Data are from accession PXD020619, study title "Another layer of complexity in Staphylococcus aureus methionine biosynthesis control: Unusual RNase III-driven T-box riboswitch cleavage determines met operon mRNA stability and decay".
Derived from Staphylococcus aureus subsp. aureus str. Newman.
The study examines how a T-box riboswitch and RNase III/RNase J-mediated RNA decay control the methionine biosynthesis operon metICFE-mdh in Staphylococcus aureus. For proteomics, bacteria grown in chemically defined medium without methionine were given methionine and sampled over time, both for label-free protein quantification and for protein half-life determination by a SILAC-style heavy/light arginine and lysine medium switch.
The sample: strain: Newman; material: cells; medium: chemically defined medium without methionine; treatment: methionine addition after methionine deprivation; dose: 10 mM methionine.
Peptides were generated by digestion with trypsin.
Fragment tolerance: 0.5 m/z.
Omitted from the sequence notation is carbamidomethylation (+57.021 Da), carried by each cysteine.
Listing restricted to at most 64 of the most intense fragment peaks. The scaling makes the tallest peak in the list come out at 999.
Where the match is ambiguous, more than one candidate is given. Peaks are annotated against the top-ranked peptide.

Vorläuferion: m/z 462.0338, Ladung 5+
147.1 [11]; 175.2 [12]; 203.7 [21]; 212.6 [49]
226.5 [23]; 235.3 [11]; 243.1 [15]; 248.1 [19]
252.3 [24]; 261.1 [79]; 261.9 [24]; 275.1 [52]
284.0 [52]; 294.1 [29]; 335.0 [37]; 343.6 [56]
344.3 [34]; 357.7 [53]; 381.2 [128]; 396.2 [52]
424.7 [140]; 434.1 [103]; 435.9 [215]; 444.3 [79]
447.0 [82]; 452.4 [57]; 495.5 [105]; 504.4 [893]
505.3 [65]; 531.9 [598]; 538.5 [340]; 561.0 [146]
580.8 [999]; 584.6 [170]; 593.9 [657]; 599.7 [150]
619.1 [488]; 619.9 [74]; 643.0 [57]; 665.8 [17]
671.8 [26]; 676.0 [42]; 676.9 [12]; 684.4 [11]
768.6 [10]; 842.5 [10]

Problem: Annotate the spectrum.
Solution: 357.7 b7++ | 381.2 y3 or b4 | 434.1 b12+++ or b5-H2O | 447.0 y7++ | 452.4 b5 | 504.4 y8++ | 531.9 y13+++ | 561.0 y9++ | 580.8 y14+++ | 593.9 b11++ | 599.7 b16+++ | 676.0 y11++

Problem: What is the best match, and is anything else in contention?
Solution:
1. GVHSADFNKDDIDRLLESFK (0.99)

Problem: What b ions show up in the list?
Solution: b5, b7, b11 and b16.

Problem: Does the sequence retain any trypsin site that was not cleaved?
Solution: Missed cleavage count: 2; located after K9 and R14.

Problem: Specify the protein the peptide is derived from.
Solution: tRNA pseudouridine synthase B (truB, A6QGH0), residues 91 to 110.

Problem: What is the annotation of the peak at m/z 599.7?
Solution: Identity of m/z 599.7: b16+++ - the first 16 residues (GVHSADFNKDDIDRLL), charge 3+.